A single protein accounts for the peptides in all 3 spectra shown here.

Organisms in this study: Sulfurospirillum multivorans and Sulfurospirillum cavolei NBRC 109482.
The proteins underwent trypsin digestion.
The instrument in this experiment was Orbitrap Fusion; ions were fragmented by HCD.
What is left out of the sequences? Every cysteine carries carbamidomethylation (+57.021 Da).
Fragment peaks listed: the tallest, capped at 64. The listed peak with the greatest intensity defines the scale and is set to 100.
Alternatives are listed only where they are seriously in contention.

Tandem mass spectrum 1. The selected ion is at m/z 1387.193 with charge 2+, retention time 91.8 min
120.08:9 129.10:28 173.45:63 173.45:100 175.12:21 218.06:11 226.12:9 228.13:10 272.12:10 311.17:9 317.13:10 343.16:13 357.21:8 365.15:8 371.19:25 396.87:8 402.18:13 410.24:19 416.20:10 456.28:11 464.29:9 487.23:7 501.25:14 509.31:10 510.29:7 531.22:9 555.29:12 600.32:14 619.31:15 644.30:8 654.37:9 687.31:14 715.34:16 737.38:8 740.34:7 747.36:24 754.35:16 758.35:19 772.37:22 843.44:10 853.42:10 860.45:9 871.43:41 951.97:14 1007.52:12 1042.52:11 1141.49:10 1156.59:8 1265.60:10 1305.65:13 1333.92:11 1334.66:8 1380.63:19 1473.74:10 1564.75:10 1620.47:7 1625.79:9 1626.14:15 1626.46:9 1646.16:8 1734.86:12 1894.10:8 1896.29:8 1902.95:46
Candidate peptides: {"AIGCVVDGVPAGLAIDEEFIQSELDR": "almost certain"}
Peak labels:
175.12  y1
619.31  y5
747.36  y6
860.45  y7
1007.52  y8
1265.60  y10
1380.63  y11
1564.75  y13
1734.86  y15
1902.95  y17
951.97  y17++
402.18  b4
501.25  b5
600.32  b6
715.34  b7
772.37  b8
871.43  b9
754.35  b8-H2O
853.42  b9-H2O
843.44  a9
226.12  int(PAG)
272.12  int(VDG)
317.13  int(GCV)
371.19  int(VVDG)
410.24  int(PAGLA)
416.20  int(GCVV)
120.08  imm F

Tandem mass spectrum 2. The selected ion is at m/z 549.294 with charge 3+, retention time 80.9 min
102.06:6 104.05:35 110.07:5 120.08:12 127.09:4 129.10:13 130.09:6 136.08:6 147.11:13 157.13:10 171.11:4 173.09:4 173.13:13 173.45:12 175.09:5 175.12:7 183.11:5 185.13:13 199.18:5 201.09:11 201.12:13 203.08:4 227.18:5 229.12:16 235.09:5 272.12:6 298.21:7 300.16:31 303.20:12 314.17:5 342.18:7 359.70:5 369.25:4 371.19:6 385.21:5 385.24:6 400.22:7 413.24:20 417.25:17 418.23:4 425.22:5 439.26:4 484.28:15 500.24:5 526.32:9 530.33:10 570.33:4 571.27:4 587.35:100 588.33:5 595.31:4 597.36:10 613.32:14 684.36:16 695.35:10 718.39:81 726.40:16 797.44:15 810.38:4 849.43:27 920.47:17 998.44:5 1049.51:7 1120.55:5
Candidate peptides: {"LDALLAEAMMGINGVK": "almost certain"}
Peak labels:
147.11  y1
303.20  y3
417.25  y4
530.33  y5
587.35  y6
718.39  y7
359.70  y7++
849.43  y8
425.22  y8++
920.47  y9
1049.51  y10
1120.55  y11
229.12  b2
300.16  b3
413.24  b4
526.32  b5
597.36  b6
726.40  b7
797.44  b8
129.10  y1-H2O
130.09  y1-NH3
400.22  y4-NH3
570.33  y6-NH3
201.12  a2
385.24  a4
157.13  int(AL-CO)
171.11  int(GI)
173.09  int(AE-CO)
175.09  int(AM-CO)
185.13  int(AL)
199.18  int(LL-CO)
201.09  int(AE)
203.08  int(AM)
227.18  int(LL)
272.12  int(AEA)
298.21  int(ALL)
314.17  int(LAE)
342.18  int(GING)
369.25  int(ALLA)
385.21  int(LAEA)
102.06  imm E
104.05  imm M

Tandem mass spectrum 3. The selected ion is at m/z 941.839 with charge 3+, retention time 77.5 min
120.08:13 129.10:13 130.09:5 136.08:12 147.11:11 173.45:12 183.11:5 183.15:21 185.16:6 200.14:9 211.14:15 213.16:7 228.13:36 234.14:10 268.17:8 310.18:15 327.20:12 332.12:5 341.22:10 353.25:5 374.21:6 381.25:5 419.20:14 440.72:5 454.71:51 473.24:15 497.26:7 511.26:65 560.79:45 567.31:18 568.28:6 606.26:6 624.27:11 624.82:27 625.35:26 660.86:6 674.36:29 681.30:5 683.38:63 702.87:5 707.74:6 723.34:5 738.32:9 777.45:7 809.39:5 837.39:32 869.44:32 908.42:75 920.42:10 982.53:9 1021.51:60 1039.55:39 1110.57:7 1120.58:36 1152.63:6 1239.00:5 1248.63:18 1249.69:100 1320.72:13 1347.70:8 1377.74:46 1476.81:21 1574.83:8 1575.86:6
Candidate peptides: {"NAHDSVGGVALVQVVGAPIGLGEPIYYK": "almost certain"}
Peak labels:
147.11  y1
310.18  y2
473.24  y3
683.38  y5
869.44  y7
982.53  y8
1039.55  y9
1152.63  y10
1249.69  y11
625.35  y11++
1320.72  y12
660.86  y12++
1377.74  y13
1476.81  y14
624.27  b6
681.30  b7
738.32  b8
837.39  b9
419.20  b9++
908.42  b10
454.71  b10++
1021.51  b11
511.26  b11++
1120.58  b12
560.79  b12++
1248.63  b13
624.82  b13++
1347.70  b14
674.36  b14++
1574.83  b17
129.10  y1-H2O
130.09  y1-NH3
606.26  b6-H2O
809.39  a9
183.15  int(PI-CO)
185.16  int(LV-CO)
200.14  int(VQ-CO)
211.14  int(PI)
213.16  int(LV)
228.13  int(VQ)
268.17  int(PIG)
327.20  int(VQV)
341.22  int(LVQ)
374.21  int(PIY)
381.25  int(PIGL)
567.31  int(PIGLGE)
136.08  imm Y

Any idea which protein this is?
Chorismate synthase (aroC, A0AA86E0H7, Sulfurospirillum multivorans).

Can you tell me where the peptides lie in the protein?
AIGCVVDGVPAGLAIDEEFIQSELDR (20-45), NAHDSVGGVALVQVVGAPIGLGEPIYYK (195-222), LDALLAEAMMGINGVK (223-238).

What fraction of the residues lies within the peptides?
70/357 residues (20%).